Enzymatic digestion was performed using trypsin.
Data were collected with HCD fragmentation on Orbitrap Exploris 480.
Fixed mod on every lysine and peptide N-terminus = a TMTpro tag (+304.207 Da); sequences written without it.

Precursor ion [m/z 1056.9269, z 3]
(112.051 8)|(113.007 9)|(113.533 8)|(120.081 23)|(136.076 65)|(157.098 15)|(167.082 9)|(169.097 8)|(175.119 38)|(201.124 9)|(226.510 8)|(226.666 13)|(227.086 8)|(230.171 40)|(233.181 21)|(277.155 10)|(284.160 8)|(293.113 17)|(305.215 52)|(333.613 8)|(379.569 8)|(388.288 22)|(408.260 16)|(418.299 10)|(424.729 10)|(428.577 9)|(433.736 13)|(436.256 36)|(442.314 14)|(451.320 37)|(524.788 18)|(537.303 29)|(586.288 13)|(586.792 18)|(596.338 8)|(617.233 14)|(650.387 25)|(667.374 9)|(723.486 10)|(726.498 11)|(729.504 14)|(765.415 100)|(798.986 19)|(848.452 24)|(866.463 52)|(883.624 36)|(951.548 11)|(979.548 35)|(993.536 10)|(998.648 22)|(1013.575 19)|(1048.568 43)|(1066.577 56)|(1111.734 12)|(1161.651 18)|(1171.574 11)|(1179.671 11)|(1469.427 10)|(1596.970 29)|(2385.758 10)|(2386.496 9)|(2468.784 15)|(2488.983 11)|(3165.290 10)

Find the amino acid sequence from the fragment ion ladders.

For the precursor at m/z 1056.9269 in charge state 3+, the neutral mass is 3167.759 Da.

y series, C-terminal end first, starting from the mass of water plus a proton (19.018):
y1 451.320: +432.302 = K(+304.21)
y2 883.624: +432.304 = K(+304.21)
y3 998.648: +115.024 = D
y4 1111.734: +113.086 = L/I
y? 1596.970: +485.236 = residues left unassigned
Interval from the last y ion to the full peptide (MH+): 1571.80 = residues left unassigned

b series, reading in from the N-terminus, initial value a proton (1.007):
b1 436.256: +435.249 = M with the terminal +304.21
b2 537.303: +101.047 = T
b3 650.387: +113.084 = L/I
b4 765.415: +115.028 = D
b5 866.463: +101.048 = T
b6 979.548: +113.085 = L/I
b7 1066.577: +87.029 = S
b8 1179.671: +113.094 = L/I

Joining the ladders at b 1179.671 and y 1596.970: 393.13 = residues left unassigned

Sequence with mass gaps: MTLDTLSL[gap 393.13][gap 485.236]LDKK. I and L are not distinguished.

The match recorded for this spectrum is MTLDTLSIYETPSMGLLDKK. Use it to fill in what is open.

393.13 = YET (calculated 393.154)
485.236 = PSMGL (calculated 485.231)
The peptide's calculated mass is 3167.764 Da.

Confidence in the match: very strong
Peak assignments:
* 136.076 = immonium Y
* 201.124 = internal-LS
* 277.155 = internal-IY
* 293.113 = internal-YE
* 305.215 = cleaved tag
* 408.260 = a1
* 436.256 = b1
* 442.314 = y2++
* 451.320 = y1
* 537.303 = b2
* 650.387 = b3
* 765.415 = b4
* 798.986 = y9++
* 848.452 = b5-H2O
* 866.463 = b5
* 883.624 = y2
* 951.548 = a6
* 979.548 = b6
* 998.648 = y3
* 1048.568 = b7-H2O
* 1066.577 = b7
* 1111.734 = y4
* 1161.651 = b8-H2O
* 1179.671 = b8
* 1596.970 = y9